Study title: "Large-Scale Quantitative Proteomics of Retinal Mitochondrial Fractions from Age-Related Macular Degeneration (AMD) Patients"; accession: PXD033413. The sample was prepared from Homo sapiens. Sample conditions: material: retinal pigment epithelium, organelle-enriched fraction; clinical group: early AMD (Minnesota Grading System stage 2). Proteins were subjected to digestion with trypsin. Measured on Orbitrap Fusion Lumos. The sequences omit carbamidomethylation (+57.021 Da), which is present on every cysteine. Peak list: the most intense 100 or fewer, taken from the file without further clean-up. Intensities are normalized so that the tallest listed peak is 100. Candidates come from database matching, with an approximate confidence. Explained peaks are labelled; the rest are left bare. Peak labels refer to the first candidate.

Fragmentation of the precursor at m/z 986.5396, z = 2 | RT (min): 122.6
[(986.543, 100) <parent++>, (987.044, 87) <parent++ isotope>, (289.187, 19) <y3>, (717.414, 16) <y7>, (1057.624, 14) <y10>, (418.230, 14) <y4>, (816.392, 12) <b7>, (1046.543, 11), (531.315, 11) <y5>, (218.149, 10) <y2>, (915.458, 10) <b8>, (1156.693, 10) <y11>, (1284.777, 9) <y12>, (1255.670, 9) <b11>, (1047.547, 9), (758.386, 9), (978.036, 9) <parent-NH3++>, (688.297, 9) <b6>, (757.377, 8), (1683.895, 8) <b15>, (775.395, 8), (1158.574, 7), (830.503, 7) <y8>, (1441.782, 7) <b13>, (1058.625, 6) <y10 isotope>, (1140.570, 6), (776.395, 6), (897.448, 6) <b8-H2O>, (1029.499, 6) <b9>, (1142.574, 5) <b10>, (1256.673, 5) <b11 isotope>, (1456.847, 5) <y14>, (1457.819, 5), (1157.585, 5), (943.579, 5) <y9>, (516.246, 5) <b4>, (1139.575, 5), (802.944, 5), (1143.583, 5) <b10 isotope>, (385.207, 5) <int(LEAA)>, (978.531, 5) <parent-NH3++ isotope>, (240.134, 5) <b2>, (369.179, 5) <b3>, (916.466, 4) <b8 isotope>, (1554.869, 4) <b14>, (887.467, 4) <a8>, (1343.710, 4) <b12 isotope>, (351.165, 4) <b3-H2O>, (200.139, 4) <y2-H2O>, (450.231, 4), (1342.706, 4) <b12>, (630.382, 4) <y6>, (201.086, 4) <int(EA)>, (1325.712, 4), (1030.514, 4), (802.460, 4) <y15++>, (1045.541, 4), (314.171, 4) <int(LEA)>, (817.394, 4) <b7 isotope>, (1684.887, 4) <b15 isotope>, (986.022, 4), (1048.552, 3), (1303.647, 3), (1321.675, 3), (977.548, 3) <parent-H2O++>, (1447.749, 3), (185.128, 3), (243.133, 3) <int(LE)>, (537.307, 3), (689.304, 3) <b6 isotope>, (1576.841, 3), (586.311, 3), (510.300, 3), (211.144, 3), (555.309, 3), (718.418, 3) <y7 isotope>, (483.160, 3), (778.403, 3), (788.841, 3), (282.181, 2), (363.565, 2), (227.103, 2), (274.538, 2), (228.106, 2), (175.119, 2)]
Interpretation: [Glu->pyro-Glu]-EKEFGDKVNLLSVLEAAK (60%)
Observed mass: 1971.065 Da